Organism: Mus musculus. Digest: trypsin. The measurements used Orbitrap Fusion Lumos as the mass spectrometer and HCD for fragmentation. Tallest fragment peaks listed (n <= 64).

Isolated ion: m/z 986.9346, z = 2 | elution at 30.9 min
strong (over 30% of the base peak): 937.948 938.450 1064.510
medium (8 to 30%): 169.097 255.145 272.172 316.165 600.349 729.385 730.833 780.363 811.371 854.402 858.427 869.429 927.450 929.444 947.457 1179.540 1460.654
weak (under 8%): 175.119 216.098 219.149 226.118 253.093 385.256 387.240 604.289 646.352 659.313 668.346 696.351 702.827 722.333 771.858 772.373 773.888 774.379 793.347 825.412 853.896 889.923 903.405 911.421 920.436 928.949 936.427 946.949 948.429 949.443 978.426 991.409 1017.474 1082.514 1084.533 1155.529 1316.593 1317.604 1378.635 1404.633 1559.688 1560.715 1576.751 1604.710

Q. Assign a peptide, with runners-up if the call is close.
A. PAFVGSHDHS[Phospho]EESQLPR
Confidence: 99%
Close rivals: none in contention

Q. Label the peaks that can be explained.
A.
b2	169.097
y1	175.119
internal SQ	216.098
internal HD	253.093
y2-NH3	255.145
y2	272.172
b3	316.165
y3	385.256
y5	600.349
a7	668.346
b7	696.351
y6	729.385
y13-H3PO4^2	730.833
y14-H3PO4^2	780.363
b8	811.371
y15-H3PO4^2	853.896
y15-H3PO4^2 13C	854.402
y7	858.427
a9	920.436
y8-H3PO4	927.450
p-H3PO4^2	937.948
b9	948.429
p-NH3^2	978.426
y9-H3PO4	1064.510
y10-H3PO4	1179.540
y11-H3PO4	1316.593
y11-H3PO4 13C	1317.604
y13-H3PO4	1460.654

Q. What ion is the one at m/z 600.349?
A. You are looking at y5 at m/z 600.349, which corresponds to the last 5 residues (SQLPR), charge 1+.

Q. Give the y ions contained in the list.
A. y1, y2, y3, y5, y6 and y7.

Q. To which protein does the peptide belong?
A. Dickkopf-related protein 3 (Dkk3, Q9QUN9), residues 286 to 302.

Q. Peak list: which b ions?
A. b2, b3, b7, b8 and b9.